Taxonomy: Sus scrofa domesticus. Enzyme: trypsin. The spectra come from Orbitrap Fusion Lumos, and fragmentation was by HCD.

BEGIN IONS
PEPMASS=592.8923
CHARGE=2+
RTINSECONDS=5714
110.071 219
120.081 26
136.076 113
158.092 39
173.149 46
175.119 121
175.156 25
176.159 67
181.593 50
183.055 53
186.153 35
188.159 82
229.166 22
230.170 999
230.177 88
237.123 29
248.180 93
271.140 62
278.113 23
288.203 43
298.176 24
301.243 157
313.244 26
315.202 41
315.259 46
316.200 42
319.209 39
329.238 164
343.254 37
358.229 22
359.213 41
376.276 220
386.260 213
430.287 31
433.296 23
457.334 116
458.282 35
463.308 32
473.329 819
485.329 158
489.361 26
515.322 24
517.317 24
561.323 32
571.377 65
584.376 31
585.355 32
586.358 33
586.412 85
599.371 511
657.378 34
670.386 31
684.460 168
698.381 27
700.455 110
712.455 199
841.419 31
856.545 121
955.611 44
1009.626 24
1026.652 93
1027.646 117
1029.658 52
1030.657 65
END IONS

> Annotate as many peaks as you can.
{"y1 +K[+229.1629]": 376.276, "y2 +P": 473.329, "y3 +L": 586.412, "y4 +N": 700.455, "y6 +GV": 856.545, "b1 +[+229.1629]-V": 329.238, "b2 +G": 386.260, "b3 +V": 485.329, "b4 +N": 599.371, "b5 +L": 712.455, "a1": 301.243, "a3": 457.334, "a4": 571.377, "a5": 684.460, "prec-NH3++": 584.376, "internal GVN": 271.140, "tag ion": 230.170}

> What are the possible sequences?
#1 [+229.1629]-VGVNLPK[+229.1629] (confidence 0.99)

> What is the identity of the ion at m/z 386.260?
The ion observed at m/z 386.260 is b2. It represents the first 2 residues (VG), charge 1+.

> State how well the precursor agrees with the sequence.
Referenced to the computed m/z of 592.8920, the error is +0.5 ppm.